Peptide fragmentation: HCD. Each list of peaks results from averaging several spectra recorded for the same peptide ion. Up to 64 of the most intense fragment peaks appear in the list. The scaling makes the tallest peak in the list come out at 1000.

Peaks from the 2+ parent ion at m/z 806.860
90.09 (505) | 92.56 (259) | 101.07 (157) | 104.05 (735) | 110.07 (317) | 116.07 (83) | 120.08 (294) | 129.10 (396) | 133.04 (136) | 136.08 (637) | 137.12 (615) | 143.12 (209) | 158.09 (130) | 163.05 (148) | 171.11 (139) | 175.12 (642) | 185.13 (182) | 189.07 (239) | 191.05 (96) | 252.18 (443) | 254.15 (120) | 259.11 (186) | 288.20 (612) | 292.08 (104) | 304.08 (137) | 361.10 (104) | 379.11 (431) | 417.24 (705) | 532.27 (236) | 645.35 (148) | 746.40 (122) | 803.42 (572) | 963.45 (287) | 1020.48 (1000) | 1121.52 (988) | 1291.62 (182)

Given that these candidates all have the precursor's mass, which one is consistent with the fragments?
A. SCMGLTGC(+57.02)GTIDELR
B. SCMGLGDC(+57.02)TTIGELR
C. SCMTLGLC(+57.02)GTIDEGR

Select A (SCMGLTGC(+57.02)GTIDELR).

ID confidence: very strong, 99%
Labelled peaks: 104.05: Imm-M, 133.04: Imm-C(cam), 143.12: internal GL-CO, 158.09: y1-NH3+, 163.05: a2+, 171.11: internal GL, 175.12: y1+, 189.07: internal MG, 191.05: b2+, 288.20: y2+, 292.08: internal CMG, 304.08: b3-H2O+, 361.10: b4-H2O+, 379.11: b4+, 417.24: y3+, 532.27: y4+, 645.35: y5+, 746.40: y6+, 803.42: y7+, 963.45: y8+, 1020.48: y9+, 1121.52: y10+, 1291.62: y12+